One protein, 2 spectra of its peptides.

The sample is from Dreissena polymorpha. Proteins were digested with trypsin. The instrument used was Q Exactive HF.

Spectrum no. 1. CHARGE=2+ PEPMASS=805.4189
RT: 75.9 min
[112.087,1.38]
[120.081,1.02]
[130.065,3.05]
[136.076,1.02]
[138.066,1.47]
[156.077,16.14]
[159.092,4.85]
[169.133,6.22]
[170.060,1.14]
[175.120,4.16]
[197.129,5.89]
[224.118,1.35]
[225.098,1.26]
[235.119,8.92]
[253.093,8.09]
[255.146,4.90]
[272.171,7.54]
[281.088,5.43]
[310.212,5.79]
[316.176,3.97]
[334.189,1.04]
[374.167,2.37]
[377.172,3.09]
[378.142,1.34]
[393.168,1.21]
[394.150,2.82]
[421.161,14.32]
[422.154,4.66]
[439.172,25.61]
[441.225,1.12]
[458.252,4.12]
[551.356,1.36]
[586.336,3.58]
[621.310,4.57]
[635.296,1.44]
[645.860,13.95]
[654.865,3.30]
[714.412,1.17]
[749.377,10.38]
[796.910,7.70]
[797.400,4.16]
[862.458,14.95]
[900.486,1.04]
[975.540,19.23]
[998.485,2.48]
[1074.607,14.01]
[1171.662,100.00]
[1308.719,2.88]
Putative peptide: WDHPVLLQYWPR (confident, 99%)
Matched peaks: 112.087 = immonium R-NH3 | 136.076 = immonium Y | 159.092 = immonium W | 169.133 = internal PV-CO | 175.120 = y1 | 197.129 = internal PV | 225.098 = internal DH-CO | 235.119 = internal HP | 253.093 = internal DH | 255.146 = y2-NH3 | 272.171 = y2 | 310.212 = internal PVL | 334.189 = internal HPV | 421.161 = b3-H2O | 439.172 = b3 | 441.225 = y3-NH3 | 458.252 = y3 | 551.356 = internal PVLLQ | 586.336 = y9(2+) | 621.310 = y4 | 635.296 = b5 | 654.865 = y10(2+) | 749.377 = y5 | 796.910 = prec-NH3(2+) | 862.458 = y6 | 975.540 = y7 | 1074.607 = y8 | 1171.662 = y9 | 1308.719 = y10

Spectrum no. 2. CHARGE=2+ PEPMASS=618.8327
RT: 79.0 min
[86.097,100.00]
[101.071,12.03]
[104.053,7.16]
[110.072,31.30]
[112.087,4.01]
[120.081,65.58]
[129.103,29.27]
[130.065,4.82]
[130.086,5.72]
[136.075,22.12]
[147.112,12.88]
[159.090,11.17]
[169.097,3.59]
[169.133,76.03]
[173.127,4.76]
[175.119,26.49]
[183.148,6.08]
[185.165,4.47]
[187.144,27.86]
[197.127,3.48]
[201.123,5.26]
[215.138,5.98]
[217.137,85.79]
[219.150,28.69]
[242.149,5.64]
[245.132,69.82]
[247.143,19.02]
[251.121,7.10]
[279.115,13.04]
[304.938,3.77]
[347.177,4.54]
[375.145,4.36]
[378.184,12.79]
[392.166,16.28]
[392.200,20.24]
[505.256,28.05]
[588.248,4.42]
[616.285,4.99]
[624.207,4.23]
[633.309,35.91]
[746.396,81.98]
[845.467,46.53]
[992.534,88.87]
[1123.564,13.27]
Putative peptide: IMFVLQIGC[Carbamidomethyl]R (confident, 99%)
Matched peaks: 86.097 = immonium L/I | 101.071 = immonium Q | 104.053 = immonium M | 112.087 = immonium R-NH3 | 120.081 = immonium F | 175.119 = y1 | 217.137 = a2 | 219.150 = internal FV-CO | 242.149 = internal LQ | 245.132 = b2 | 247.143 = internal FV | 251.121 = internal MF-CO | 279.115 = internal MF | 375.145 = y3-NH3 | 378.184 = internal MFV | 392.166 = y3 | 392.200 = b3 | 505.256 = y4 | 616.285 = y5-NH3 | 633.309 = y5 | 746.396 = y6 | 845.467 = y7 | 992.534 = y8 | 1123.564 = y9

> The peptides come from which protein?
Reelin (DPMN_131701, A0A9D4FR46).